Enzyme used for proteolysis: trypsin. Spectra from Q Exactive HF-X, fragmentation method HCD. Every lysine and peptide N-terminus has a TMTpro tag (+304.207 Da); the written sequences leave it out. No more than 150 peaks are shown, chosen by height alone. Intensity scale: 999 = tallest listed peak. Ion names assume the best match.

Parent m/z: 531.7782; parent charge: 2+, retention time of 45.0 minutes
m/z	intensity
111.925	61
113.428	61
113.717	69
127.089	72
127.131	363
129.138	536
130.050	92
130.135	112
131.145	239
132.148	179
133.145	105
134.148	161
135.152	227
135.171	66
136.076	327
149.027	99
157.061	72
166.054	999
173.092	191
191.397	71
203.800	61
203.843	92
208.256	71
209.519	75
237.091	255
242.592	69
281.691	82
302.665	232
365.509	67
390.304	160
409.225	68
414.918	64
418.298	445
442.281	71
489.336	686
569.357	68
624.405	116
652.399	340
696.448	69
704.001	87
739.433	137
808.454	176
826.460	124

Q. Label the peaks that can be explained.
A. 127.131 (reporter); 129.138 (reporter); 130.135 (reporter); 131.145 (reporter); 132.148 (reporter); 133.145 (reporter); 134.148 (reporter); 135.152 (reporter); 136.076 (imm Y); 166.054 (y1); 173.092 (y2-CH4SO); 237.091 (y2); 390.304 (a1); 418.298 (b1); 489.336 (b2); 624.405 (a3); 652.399 (b3); 739.433 (b4); 808.454 (b5-H2O); 826.460 (b5)

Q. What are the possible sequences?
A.
1. LAYSSAM[Oxidation], probability 99%

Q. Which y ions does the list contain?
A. y1 and y2.

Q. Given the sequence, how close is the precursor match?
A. m/z (calc) = 531.7767; error = +2.9 ppm.